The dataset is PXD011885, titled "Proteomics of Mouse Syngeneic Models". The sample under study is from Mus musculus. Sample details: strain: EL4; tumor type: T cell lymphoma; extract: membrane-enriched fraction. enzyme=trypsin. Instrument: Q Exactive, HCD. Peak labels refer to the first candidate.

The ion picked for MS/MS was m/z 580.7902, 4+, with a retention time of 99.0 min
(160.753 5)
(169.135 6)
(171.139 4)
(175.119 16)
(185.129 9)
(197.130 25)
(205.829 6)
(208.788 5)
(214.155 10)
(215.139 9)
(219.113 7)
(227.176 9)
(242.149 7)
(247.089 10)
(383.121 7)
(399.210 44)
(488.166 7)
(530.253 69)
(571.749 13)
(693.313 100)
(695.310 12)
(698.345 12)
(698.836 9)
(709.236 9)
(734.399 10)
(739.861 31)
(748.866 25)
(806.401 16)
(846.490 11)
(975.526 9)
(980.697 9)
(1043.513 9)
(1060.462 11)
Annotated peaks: y1+ (175.119), y3+ (399.210), y4+ (530.253), y5+ (693.313), y6+ (806.401), b2+ (242.149), b12-H2O++ (698.345), b12-NH3++ (698.836), b13-H2O++ (748.866), a2+ (214.155), int IT-H2O (197.130), int IT (215.139), int LL (227.176)
Best candidate: QLLDDEERITAETLYMSHR (prob. 90%)
Modified residues: none | Chemical formula: C98H158N28O35S | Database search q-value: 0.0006 | Protein: Extended synaptotagmin-1 (Esyt1, Q3U7R1) | Location: 97-115 | Taxon: Mus musculus